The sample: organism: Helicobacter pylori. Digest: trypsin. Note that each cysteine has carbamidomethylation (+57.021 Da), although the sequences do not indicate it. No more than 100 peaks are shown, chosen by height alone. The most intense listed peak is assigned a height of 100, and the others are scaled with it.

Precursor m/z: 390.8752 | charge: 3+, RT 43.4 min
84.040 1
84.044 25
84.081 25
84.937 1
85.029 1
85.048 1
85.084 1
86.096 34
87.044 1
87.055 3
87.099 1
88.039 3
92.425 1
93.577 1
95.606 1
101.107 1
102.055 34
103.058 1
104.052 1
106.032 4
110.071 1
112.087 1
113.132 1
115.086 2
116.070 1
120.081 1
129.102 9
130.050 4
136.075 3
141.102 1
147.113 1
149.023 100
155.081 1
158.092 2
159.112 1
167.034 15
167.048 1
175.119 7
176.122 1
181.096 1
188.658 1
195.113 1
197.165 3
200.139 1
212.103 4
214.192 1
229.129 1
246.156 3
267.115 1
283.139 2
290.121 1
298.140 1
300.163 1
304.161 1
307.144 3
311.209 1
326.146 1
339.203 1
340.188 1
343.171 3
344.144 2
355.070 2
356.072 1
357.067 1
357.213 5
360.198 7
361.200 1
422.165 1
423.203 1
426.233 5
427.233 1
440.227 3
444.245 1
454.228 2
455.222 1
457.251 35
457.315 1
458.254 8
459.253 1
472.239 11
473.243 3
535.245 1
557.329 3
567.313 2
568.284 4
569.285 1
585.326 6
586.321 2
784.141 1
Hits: {"KLDDLEPNAR": "99%"}
Modifications: none
Chemical formula: C49H83N15O18
Error: -0.2 ppm
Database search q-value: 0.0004
Precursor neutral mass: 1169.604 Da
Order not fixed by the main ion series: K1-D3
Marked peaks: 457.251 is y4+, 102.055 is immonium E, 86.096 is immonium L/I, 84.081 is immonium K-NH3, 84.044 is immonium E-H2O, 472.239 is b4+, 458.254 is y4+ iso1, 360.198 is y3+, 175.119 is y1+, 585.326 is b5+, 357.213 is b3+, 568.284 is y5-H2O+, 557.329 is a5+, 246.156 is y2+, 343.171 is y3-NH3+, 88.039 is immonium D, 440.227 is y4-NH3+, 473.243 is b4+ iso1, 87.055 is immonium N, 454.228 is b4-H2O+, 283.139 is internal-PNA, 567.313 is b5-H2O+, 158.092 is y1-NH3+, 344.144 is internal-LDD, 569.285 is y5-H2O+ iso1, 361.200 is y3+ iso1, 229.129 is y4++, 101.107 is a1+, 214.192 is a2+, 103.058 is immonium E iso1, 87.099 is immonium L/I iso1, 459.253 is y4+ iso2, 339.203 is b3-H2O+, 176.122 is y1+ iso1, 340.188 is b3-NH3+, 444.245 is a4+, 112.087 is immonium R-NH3